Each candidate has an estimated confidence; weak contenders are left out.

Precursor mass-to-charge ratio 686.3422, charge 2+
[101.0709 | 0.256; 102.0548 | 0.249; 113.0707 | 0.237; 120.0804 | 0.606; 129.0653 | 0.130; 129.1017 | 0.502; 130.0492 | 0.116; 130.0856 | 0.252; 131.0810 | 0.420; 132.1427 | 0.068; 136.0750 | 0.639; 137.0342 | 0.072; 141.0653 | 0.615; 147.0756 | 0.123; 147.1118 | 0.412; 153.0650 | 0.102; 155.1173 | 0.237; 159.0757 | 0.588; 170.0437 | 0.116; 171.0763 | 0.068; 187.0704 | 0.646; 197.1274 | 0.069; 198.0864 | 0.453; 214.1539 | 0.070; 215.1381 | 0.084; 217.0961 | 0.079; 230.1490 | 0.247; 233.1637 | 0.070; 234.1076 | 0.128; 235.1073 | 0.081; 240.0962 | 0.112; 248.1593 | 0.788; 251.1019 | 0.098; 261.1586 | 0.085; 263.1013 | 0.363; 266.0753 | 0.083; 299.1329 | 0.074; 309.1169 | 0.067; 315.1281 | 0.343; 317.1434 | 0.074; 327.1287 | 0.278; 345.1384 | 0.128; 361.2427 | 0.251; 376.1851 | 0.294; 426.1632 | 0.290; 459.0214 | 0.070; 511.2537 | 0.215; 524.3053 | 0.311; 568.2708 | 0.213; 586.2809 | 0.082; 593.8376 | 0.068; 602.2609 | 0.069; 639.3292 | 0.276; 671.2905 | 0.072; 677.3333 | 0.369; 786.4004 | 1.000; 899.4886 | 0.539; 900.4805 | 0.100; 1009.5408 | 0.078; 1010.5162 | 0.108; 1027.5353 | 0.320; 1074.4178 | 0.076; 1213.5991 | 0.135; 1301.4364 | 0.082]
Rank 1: GTGEQLFDYITK
Conf.: confident, 99%
Elemental formula: C62H94N14O21; Monoisotopic mass: 1370.6718 Da; Precursor error: -1.4 ppm; Matched intensity: 82%; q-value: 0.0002; Organism: Brugia malayi; Neutral mass: 1370.670 Da
Fragment assignments: 147.1118 (y1) | 248.1593 (y2) | 361.2427 (y3) | 524.3053 (y4) | 639.3292 (y5) | 786.4004 (y6) | 899.4886 (y7) | 1027.5353 (y8) | 1213.5991 (y10) | 159.0757 (b2) | 345.1384 (b4) | 586.2809 (b6) | 129.1017 (y1-H2O) | 130.0856 (y1-NH3) | 230.1490 (y2-H2O) | 1010.5162 (y8-NH3) | 141.0653 (b2-H2O) | 198.0864 (b3-H2O) | 327.1287 (b4-H2O) | 568.2708 (b6-H2O) | 131.0810 (a2) | 317.1434 (a4) | 677.3333 (p-H2O^2) | 187.0704 (GE internal) | 197.1274 (IT-H2O internal) | 215.1381 (IT internal) | 233.1637 (LF-CO internal) | 235.1073 (FD-CO internal) | 261.1586 (LF internal) | 263.1013 (FD internal) | 315.1281 (GEQ internal) | 376.1851 (LFD internal) | 426.1632 (FDY internal) | 101.0709 (imm Q) | 102.0548 (imm E) | 120.0804 (imm F) | 136.0750 (imm Y)

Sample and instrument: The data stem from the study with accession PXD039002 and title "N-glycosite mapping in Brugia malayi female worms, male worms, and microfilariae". Material from Brugia malayi was analysed. Experimental condition: material: whole worms; time: adult female; treatment: PNGase F deglycosylation in 18O water; extract: total tryptic peptides (no enrichment). Protein cleavage by trypsin. MS instrument: Q Exactive | fragmentation: HCD.